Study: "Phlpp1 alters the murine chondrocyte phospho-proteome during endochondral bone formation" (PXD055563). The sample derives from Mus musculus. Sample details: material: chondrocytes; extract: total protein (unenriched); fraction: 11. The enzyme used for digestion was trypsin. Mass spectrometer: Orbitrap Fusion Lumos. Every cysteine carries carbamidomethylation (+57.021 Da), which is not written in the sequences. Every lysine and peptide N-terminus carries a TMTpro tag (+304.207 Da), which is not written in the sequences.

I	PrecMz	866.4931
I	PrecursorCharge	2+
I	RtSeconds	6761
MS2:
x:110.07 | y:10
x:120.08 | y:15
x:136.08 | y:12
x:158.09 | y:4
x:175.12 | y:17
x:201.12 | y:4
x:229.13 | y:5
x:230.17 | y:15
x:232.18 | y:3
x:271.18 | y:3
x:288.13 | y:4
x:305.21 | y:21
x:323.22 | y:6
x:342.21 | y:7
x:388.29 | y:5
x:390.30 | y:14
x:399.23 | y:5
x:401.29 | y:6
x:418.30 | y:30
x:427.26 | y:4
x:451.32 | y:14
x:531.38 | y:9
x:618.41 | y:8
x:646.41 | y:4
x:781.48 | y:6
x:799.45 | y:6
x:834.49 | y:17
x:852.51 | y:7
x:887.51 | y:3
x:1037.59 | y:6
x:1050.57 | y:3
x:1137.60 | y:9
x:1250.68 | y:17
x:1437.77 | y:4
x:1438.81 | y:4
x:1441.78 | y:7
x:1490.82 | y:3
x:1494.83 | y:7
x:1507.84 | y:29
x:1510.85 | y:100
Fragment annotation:
418.30 b1
305.21 cleaved tag
175.12 y1
1250.68 y11-CH4SO
834.49 parent-CH4SO^2+
120.08 imm F
390.30 a1
136.08 imm Y
531.38 b2
1137.60 y10-CH4SO
618.41 b3
852.51 b5
781.48 b4
1037.59 b7
401.29 y3
158.09 y1-NH3
887.51 y8-CH4SO
271.18 y2-NH3
1050.57 y9-CH4SO
Best hit: IISYAQGFM[Oxidation]LLR, confident, 99%
Chemical formula: C74[13C]7H131N17[15N]2O20S
Theoretical neutral mass: 1730.9714 Da
Matched intensity: 46%
Bond coverage: 8 of 11
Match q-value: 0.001
Protein: 6-phosphogluconate dehydrogenase, decarboxylating (Pgd, Q9DCD0)
Species: Mus musculus
Observed mass: 1730.972 Da